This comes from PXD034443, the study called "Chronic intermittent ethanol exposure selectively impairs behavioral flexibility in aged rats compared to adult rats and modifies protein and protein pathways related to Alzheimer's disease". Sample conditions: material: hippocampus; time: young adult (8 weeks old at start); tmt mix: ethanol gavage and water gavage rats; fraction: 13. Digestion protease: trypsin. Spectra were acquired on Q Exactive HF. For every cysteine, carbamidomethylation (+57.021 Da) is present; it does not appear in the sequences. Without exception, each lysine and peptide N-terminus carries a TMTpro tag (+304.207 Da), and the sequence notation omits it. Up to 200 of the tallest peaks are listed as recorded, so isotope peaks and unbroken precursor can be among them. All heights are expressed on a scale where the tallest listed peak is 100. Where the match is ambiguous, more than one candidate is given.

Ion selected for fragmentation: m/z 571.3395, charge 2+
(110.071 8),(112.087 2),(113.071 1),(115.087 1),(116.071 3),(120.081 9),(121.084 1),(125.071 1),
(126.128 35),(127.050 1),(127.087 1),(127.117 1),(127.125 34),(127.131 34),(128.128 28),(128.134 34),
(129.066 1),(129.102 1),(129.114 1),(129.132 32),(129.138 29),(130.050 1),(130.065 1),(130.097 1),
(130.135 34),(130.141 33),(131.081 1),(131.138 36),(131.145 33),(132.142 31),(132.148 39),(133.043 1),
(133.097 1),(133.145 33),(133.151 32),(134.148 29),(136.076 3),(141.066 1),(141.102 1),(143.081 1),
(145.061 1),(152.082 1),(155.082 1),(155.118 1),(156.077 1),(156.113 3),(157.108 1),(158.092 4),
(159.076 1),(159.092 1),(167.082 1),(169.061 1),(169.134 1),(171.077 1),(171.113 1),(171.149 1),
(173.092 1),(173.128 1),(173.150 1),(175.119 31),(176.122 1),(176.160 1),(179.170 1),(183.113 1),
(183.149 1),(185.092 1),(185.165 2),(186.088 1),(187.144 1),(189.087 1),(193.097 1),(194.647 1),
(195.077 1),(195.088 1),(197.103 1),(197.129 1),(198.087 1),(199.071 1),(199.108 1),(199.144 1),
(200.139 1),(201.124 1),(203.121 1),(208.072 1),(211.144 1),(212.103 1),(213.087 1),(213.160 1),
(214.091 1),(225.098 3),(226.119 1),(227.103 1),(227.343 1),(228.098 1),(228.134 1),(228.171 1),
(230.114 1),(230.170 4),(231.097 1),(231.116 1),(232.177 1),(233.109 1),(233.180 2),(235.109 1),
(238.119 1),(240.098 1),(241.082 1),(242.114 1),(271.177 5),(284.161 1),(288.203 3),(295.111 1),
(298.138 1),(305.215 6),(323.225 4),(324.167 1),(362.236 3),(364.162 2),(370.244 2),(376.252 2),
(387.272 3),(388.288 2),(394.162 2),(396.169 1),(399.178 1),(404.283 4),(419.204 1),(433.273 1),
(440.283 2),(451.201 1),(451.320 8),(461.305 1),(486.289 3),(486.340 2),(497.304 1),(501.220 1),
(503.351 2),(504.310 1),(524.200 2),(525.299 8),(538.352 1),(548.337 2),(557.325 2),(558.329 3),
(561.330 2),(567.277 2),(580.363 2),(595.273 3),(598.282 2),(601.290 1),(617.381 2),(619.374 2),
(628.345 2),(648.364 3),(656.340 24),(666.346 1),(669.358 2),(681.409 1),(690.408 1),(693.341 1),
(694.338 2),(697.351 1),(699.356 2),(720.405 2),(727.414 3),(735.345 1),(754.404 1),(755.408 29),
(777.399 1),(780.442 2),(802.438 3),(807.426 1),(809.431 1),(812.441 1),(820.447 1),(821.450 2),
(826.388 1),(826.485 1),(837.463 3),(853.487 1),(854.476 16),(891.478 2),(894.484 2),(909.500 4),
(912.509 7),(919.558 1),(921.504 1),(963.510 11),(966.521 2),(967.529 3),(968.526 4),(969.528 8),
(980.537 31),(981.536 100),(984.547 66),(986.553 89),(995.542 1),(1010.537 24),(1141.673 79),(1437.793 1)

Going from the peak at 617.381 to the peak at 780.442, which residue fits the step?
Gap 163.061: tyrosine (Y), residue mass 163.063.

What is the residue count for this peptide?
Its length is 7 residues.

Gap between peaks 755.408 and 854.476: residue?
The residue matching the gap of 99.068 is valine (V), residue mass 99.068.

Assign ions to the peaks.
| m/z | ion |
|---|---|
| 112.087 | Imm-R-NH3 |
| 126.128 | tag reporter |
| 127.125 | tag reporter |
| 127.131 | tag reporter |
| 128.128 | tag reporter |
| 128.134 | tag reporter |
| 129.114 | Imm-R |
| 129.132 | tag reporter |
| 129.138 | tag reporter |
| 130.135 | tag reporter |
| 130.141 | tag reporter |
| 131.138 | tag reporter |
| 131.145 | tag reporter |
| 132.142 | tag reporter |
| 132.148 | tag reporter |
| 133.145 | tag reporter |
| 133.151 | tag reporter |
| 134.148 | tag reporter |
| 136.076 | Imm-Y |
| 157.108 | y1-H2O |
| 158.092 | y1-NH3 |
| 175.119 | y1 |
| 176.122 | y1 13C |
| 271.177 | y2-NH3 |
| 288.203 | y2 |
| 305.215 | cleaved tag |
| 362.236 | b1 |
| 370.244 | y3-NH3 |
| 387.272 | y3 |
| 486.340 | y4 |
| 497.304 | a2 |
| 525.299 | b2 |
| 617.381 | y5 |
| 628.345 | a3 |
| 656.340 | b3 |
| 727.414 | a4 |
| 755.408 | b4 |
| 780.442 | y6 |
| 826.485 | a5 |
| 854.476 | b5 |
| 1141.673 | precursor |

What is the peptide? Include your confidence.
#1 GYMVVLR: almost certain, 99%

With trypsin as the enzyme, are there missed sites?
The peptide contains none.

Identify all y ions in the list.
y1, y2, y3, y4, y5 and y6.

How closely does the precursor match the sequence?
m/z calculated: 571.3398. Resulting error: -0.5 ppm.

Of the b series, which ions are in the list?
b1, b2, b3, b4 and b5.